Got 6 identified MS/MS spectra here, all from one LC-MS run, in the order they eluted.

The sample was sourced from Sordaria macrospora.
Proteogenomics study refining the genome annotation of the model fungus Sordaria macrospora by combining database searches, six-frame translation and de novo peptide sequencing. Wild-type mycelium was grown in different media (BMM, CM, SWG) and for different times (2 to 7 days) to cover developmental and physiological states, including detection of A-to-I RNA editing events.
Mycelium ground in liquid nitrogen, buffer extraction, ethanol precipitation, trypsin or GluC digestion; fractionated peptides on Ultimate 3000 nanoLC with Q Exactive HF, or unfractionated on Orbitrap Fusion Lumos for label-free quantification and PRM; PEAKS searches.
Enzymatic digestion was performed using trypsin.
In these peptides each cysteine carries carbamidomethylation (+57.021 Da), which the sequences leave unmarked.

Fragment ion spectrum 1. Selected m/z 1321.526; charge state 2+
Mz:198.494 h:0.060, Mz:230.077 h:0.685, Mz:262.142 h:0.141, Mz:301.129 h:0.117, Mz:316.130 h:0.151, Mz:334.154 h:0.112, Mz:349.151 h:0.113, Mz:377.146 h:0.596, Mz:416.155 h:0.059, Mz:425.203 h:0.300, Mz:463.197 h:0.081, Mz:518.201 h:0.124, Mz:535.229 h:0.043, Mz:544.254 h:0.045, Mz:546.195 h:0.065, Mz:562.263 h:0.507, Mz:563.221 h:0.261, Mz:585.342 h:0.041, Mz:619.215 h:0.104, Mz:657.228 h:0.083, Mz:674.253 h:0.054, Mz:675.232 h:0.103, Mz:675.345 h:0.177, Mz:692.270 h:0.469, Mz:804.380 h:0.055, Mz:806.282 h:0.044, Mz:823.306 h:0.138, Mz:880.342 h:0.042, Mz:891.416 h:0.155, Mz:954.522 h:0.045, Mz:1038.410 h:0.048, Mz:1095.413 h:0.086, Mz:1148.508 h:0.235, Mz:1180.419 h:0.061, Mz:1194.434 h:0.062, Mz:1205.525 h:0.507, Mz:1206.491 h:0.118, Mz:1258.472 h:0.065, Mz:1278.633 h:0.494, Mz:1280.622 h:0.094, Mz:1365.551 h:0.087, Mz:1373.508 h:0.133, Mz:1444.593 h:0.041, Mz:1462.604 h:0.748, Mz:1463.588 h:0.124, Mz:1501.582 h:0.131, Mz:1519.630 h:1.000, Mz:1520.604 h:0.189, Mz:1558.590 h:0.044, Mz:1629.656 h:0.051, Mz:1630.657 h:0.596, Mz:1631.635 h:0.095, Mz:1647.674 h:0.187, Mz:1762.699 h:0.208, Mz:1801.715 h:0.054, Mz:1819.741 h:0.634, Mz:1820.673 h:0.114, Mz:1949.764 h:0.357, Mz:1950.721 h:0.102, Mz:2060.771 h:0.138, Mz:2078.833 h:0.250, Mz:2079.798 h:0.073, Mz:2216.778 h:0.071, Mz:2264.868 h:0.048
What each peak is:
- 230.077: b2+
- 262.142: y2+
- 301.129: HY internal
- 316.130: WE internal
- 334.154: FW internal
- 349.151: a3+
- 377.146: b3+
- 416.155: HYD internal
- 425.203: y3+
- 463.197: FWE internal
- 535.229: a4+
- 544.254: y4-H2O+
- 546.195: b4-NH3+
- 562.263: y4+
- 563.221: b4+
- 674.253: b5-H2O+
- 675.232: b5-NH3+
- 675.345: y5+
- 692.270: b5+
- 804.380: y6+
- 806.282: b6-NH3+
- 823.306: b6+
- 880.342: b7+
- 891.416: y7+
- 1148.508: y9+
- 1180.419: b10+
- 1205.525: y10+
- 1365.551: y11+
- 1444.593: y12-H2O+
- 1462.604: y12+
- 1519.630: y13+
- 1629.656: y14-H2O+
- 1630.657: y14-NH3+
- 1647.674: y14+
- 1762.699: y15+
- 1801.715: y16-H2O+
- 1819.741: y16+
- 1820.673: b16-H2O+
- 2079.798: y18+
Likeliest peptide: DNFWEMGDQGPCGPCSEIHYDK (prob. 0.99)
Modifications: only the fixed ones
Chemical formula: C112H156N30O39S3
Cleavages seen: 18 of 21
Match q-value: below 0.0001
Neutral mass: 2641.037 Da

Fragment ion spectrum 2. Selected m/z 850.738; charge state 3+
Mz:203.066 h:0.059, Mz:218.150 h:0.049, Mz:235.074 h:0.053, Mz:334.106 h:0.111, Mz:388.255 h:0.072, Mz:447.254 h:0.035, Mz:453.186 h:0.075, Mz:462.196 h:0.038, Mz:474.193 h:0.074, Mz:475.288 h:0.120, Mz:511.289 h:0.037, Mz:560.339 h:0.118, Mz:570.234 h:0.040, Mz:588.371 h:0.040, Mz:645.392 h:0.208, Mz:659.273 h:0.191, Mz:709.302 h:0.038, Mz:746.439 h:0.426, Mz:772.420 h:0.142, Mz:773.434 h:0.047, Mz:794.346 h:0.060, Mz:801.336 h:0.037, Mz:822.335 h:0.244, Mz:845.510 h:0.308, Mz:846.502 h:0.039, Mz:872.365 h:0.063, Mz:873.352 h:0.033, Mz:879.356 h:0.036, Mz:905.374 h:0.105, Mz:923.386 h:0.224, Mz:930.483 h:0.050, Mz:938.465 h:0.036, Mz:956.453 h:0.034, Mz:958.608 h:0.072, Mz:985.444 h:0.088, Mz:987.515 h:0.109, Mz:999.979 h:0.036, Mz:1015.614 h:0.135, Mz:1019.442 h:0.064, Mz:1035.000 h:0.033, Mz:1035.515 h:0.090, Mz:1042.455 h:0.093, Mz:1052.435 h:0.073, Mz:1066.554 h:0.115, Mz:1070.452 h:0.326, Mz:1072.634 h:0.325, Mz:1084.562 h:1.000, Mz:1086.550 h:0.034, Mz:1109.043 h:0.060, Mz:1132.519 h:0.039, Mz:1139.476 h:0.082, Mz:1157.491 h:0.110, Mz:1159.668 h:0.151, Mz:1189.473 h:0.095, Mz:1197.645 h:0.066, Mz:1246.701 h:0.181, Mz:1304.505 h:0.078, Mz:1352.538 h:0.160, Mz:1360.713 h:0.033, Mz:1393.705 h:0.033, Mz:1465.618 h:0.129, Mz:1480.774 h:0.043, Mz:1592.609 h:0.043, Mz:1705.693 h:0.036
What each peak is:
- 218.150: y2+
- 235.074: SM(ox) internal
- 388.255: y4+
- 453.186: b8-H2O++
- 462.196: b8++
- 474.193: b4+
- 475.288: y5+
- 588.371: y6+
- 645.392: y7+
- 659.273: b6+
- 746.439: y8+
- 794.346: a7+
- 822.335: b7+
- 845.510: y9+
- 905.374: b8-H2O+
- 923.386: b8+
- 1015.614: y11+
- 1042.455: a9+
- 1052.435: b9-H2O+
- 1070.452: b9+
- 1072.634: y12+
- 1139.476: b10-H2O+
- 1157.491: b10+
- 1159.668: y13+
- 1246.701: y14+
- 1480.774: y16+
Likeliest peptide: RSDDGQYTFSM(ox)SSGGLVTGLSGLAK (prob. 0.90)
Modifications: oxidation on M11
Chemical formula: C107H172N30O40S
Cleavages seen: 17 of 24
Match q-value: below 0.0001
Neutral mass: 2549.192 Da
Probably co-isolated: SDMFAENAWHYIPGGTPDLGKDK, 3+, precursor 850.40. Ions: b2+ 203.066, b3+ 334.106, y4+ 447.254, y5+ 560.339, y7+ 772.420, y9+ 930.483, y10+ 987.515, y11+ 1084.562, b10+ 1189.473, y12+ 1197.645, b11+ 1352.538, y13+ 1360.713, b12+ 1465.618

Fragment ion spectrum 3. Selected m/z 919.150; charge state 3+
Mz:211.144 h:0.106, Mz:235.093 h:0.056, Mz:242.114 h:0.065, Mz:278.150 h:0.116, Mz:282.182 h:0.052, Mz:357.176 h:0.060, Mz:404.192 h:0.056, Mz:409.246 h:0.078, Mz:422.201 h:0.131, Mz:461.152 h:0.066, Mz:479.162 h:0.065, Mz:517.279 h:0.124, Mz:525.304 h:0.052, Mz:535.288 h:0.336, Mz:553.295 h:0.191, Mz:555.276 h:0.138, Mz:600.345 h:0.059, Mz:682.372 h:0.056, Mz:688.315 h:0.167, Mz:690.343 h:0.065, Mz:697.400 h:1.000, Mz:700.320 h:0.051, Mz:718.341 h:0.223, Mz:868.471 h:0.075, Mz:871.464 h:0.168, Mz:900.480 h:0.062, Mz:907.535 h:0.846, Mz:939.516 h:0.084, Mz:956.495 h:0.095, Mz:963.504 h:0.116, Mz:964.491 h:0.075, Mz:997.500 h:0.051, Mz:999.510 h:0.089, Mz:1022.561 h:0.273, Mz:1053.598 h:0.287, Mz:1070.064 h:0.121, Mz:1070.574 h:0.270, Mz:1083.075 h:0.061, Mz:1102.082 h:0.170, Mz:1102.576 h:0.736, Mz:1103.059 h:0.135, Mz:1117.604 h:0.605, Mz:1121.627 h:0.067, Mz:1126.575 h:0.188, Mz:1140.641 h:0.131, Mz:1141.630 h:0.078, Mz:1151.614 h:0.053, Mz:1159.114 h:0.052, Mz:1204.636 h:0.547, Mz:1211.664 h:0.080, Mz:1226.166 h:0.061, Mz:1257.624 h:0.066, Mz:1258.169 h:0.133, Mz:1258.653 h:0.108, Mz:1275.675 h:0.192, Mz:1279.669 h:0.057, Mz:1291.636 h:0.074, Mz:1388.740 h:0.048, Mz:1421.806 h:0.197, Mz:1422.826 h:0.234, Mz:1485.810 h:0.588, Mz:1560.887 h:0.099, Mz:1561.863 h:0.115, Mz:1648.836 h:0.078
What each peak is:
- 242.114: b3+
- 282.182: PLA internal
- 409.246: PPTL internal
- 422.201: b5-H2O+
- 525.304: a6+
- 535.288: b6-H2O+
- 553.295: b6+
- 555.276: PLGSAE internal
- 1102.082: y20++
- 1117.604: y9+
- 1140.641: y10-CH4SO+
- 1204.636: y10+
- 1258.653: y11-NH3+
- 1275.675: y11+
- 1421.806: y13-CH4SO+
- 1485.810: y13+
Likeliest peptide: SGPPTLPLGSAEYPLASPEM(ox)IQSLKR (prob. 0.90)
Modifications: oxidation on M20
Chemical formula: C122H199N31O39S
Cleavages seen: 6 of 25
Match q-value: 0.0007
Neutral mass: 2754.428 Da

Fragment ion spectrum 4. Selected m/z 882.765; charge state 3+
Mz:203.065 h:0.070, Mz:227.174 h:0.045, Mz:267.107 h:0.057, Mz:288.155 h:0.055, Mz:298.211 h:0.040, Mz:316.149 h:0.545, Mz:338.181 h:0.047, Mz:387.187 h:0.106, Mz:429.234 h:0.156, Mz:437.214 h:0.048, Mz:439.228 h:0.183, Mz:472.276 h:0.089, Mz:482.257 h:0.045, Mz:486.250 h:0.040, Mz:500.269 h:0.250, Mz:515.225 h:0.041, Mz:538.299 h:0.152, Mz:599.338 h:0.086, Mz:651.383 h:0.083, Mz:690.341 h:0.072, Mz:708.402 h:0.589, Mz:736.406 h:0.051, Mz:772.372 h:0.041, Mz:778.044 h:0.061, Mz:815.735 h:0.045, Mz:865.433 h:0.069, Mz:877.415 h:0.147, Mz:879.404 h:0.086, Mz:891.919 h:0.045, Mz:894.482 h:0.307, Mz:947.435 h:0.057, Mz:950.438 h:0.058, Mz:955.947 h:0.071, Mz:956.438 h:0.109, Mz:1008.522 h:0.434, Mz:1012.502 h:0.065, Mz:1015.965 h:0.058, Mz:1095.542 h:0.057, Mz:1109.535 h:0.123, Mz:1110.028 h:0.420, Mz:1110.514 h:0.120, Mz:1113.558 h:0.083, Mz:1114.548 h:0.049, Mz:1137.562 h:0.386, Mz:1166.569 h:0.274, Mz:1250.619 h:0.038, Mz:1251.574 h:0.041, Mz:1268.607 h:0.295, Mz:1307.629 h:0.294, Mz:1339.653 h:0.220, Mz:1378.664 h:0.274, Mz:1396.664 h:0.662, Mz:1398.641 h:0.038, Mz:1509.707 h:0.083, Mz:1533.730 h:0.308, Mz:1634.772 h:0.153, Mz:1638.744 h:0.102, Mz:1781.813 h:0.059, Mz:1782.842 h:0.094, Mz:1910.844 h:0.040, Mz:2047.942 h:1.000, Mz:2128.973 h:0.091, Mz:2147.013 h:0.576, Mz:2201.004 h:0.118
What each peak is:
- 203.065: b2+
- 227.174: IL internal
- 267.107: HE internal
- 288.155: a3+
- 298.211: ILA internal
- 316.149: b3+
- 338.181: y2+
- 429.234: b4+
- 437.214: AVHE internal
- 439.228: y3+
- 472.276: a5+
- 482.257: b5-H2O+
- 500.269: b5+
- 515.225: HEFT internal
- 538.299: y4+
- 599.338: b6+
- 651.383: y5+
- 708.402: y6+
- 736.406: b7+
- 865.433: b8+
- 894.482: y7+
- 947.435: y16-NH3++
- 955.947: y16++
- 1008.522: y8+
- 1012.502: b9+
- 1015.965: y17-NH3++
- 1095.542: b10-H2O+
- 1109.535: y19++
- 1113.558: b10+
- 1137.562: y9+
- 1250.619: b11+
- 1251.574: y10-NH3+
- 1268.607: y10+
- 1307.629: b12+
- 1339.653: y11+
- 1378.664: b13+
- 1396.664: y12+
- 1509.707: b14+
- 1533.730: y13+
- 1634.772: y14+
- 1638.744: b15+
- 1781.813: y15+
- 2047.942: y17+
- 2128.973: y18-H2O+
- 2147.013: y18+
- 2201.004: y19-NH3+
Likeliest peptide: SDILAVHEFTHGAMENWGLVTYR (prob. 0.99)
Modifications: none
Chemical formula: C119H176N32O35S
Cleavages seen: 20 of 22
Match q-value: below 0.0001
Neutral mass: 2645.273 Da

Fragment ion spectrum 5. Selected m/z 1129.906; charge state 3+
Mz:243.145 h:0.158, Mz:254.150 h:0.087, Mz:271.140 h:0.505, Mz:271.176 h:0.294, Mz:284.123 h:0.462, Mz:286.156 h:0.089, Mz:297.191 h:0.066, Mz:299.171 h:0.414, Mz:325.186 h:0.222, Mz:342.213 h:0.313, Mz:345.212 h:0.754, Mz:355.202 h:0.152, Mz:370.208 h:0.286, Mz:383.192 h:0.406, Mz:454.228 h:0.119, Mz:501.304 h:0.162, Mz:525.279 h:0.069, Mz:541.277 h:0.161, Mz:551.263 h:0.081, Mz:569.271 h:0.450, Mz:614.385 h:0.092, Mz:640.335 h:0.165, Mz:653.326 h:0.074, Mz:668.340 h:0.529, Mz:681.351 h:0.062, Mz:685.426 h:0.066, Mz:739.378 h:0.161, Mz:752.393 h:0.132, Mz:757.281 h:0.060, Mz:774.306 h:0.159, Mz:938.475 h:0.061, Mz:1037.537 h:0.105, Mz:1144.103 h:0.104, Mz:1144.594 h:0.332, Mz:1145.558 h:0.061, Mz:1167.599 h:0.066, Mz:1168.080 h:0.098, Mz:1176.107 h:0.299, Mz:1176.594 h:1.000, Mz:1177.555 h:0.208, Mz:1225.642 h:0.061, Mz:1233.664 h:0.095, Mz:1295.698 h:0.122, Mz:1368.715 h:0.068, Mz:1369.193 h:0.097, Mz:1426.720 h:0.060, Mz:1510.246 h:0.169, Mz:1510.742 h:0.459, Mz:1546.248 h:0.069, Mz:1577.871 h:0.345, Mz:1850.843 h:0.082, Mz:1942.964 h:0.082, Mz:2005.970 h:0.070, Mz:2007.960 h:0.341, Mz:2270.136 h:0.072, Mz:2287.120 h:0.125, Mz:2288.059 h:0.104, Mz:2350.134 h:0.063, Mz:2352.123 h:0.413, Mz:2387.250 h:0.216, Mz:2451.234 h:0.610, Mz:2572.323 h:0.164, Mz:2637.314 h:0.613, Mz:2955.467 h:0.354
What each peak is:
- 254.150: GVP internal
- 271.176: a4+
- 284.123: PAD internal
- 299.171: b4+
- 325.186: VPAG internal
- 342.213: a5+
- 345.212: y3+
- 370.208: b5+
- 383.192: PADV internal
- 501.304: y5+
- 569.271: PADVW internal
- 614.385: y6+
- 653.326: b8+
- 668.340: PADVWV internal
- 685.426: y7+
- 752.393: b9+
- 938.475: b10+
- 1037.537: b11+
- 1295.698: y12+
- 1577.871: y15+
- 2572.323: y25-CH4SO+
Likeliest peptide: AGAVAPADVWVPAGNTGM(ox)EPGKTSFFQALGVPTK (prob. 0.90)
Modifications: oxidation on M18
Chemical formula: C153H235N39O46S
Cleavages seen: 12 of 33
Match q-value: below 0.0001
Neutral mass: 3386.696 Da

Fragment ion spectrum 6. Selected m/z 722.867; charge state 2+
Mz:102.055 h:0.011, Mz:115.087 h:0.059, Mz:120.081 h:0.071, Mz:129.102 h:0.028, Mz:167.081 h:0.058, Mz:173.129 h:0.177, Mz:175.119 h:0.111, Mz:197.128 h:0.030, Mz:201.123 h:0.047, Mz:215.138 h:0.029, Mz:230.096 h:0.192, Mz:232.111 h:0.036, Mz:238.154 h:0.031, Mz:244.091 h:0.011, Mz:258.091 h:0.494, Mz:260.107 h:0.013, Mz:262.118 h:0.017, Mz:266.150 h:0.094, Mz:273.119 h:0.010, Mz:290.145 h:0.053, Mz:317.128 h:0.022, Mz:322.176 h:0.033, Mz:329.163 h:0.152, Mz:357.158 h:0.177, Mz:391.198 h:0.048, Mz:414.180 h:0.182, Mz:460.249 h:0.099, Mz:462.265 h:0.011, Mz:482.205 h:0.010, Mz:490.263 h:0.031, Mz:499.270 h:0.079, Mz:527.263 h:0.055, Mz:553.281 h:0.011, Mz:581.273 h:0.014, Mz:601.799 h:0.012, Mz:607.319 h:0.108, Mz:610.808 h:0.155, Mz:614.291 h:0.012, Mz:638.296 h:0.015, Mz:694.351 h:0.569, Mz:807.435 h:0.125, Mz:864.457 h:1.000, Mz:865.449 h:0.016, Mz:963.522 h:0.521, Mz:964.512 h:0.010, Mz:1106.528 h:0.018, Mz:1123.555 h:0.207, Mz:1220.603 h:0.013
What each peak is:
- 120.081: immonium F
- 173.129: IS-CO internal
- 175.119: y1+
- 197.128: a2+
- 201.123: IS internal
- 230.096: PC-CO internal
- 232.111: CV-CO internal
- 258.091: PC internal
- 260.107: CV internal
- 273.119: y2-NH3+
- 290.145: y2+
- 317.128: CVG internal
- 322.176: b3+
- 357.158: PCV internal
- 414.180: PCVG internal
- 460.249: y4+
- 482.205: b4+
- 527.263: PCVGI internal
- 553.281: y10-H2O++
- 581.273: b5+
- 601.799: y11-H2O++
- 607.319: y5+
- 610.808: y11++
- 638.296: b6+
- 694.351: y6+
- 807.435: y7+
- 864.457: y8+
- 963.522: y9+
- 1106.528: y10-NH3+
- 1123.555: y10+
- 1220.603: y11+
Likeliest peptide: (pyro)-QIPCVGISFGIDR (prob. 0.99)
Modifications: cyclisation to pyroglutamate on the N-terminus
Chemical formula: C64H101N17O19S
Cleavages seen: 10 of 12
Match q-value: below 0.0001
Neutral mass: 1443.719 Da